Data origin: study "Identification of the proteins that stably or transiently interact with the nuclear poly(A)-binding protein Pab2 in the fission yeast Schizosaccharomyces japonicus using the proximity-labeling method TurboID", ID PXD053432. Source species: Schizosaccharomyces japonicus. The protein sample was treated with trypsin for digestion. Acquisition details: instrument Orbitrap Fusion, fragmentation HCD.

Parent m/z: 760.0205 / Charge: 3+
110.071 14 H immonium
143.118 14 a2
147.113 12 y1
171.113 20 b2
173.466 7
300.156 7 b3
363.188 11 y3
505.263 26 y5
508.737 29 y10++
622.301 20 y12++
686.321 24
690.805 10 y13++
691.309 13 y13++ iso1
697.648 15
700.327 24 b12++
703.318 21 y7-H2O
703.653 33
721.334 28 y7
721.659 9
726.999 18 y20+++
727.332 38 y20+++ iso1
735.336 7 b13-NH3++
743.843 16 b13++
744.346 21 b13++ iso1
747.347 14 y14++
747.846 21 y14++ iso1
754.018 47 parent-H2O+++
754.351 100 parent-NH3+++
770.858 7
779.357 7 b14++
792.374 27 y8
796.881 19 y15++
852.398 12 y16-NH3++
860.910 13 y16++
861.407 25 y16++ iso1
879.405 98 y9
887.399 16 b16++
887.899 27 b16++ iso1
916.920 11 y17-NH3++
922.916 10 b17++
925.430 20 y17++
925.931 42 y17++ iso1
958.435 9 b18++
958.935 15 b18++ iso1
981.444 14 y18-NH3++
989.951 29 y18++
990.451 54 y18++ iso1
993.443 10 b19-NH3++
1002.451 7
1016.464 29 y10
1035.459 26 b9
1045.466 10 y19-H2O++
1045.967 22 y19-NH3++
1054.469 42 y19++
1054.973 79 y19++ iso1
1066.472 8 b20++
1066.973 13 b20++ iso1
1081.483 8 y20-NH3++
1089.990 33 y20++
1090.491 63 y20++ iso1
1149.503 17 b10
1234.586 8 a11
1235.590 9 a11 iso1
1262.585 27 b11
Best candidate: VAEEEQVLDNLHSATDAASEK with a sodium ion in place of a proton (+21.982 Da) (unlocalised) (prob. 90%)
Precursor neutral mass: 2277.040 Da